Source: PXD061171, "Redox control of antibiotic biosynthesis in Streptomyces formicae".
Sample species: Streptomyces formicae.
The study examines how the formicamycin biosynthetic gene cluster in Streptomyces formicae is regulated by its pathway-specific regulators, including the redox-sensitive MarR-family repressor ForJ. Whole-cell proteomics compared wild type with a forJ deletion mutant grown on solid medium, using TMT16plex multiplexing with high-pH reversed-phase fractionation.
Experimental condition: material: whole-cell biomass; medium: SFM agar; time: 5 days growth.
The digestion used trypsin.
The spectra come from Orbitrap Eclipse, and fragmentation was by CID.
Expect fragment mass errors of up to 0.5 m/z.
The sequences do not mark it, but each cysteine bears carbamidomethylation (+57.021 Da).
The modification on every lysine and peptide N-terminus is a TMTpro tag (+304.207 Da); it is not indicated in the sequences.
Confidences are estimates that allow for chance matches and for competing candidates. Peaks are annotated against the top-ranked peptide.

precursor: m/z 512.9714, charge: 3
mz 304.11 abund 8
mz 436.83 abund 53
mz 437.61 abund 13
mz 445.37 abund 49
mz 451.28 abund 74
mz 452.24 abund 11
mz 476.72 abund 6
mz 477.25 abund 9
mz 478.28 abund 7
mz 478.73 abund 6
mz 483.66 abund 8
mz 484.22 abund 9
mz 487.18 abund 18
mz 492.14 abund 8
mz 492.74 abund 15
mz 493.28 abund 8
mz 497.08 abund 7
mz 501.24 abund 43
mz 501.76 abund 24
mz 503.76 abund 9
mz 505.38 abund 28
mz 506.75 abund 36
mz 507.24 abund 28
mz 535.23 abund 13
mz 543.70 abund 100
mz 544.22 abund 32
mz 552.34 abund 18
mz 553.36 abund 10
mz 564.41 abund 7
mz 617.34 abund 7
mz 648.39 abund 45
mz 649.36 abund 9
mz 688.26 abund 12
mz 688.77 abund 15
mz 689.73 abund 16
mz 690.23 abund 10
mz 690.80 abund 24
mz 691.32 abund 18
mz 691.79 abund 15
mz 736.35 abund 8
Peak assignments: y1 +K 451.28, y2 +L 564.41, y5^2 +PNN 445.37, b4 648.39, b7^2 +PNN 487.18, b8^2 +L 543.70, precursor-H2O^3 507.24, y1 M+1 452.24, b4 M+1 649.36
Best hit: TGNAPNNLK, probability 90%
Modifications: only the fixed ones | Elemental formula: C54[13C]14H115N15[15N]4O20 | Calculated mass: 1535.8917 Da | Mass error: +0.4 ppm | Cleavages seen: 3 of 8 | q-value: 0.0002 | Protein match: Neutral metalloproteinase (KY5_5586c, A0A291QGJ2) | Location: 590-598 | Taxon: Streptomyces formicae | Measured neutral mass: 1535.892 Da | Order taken from the database: T1-A4, P5-N7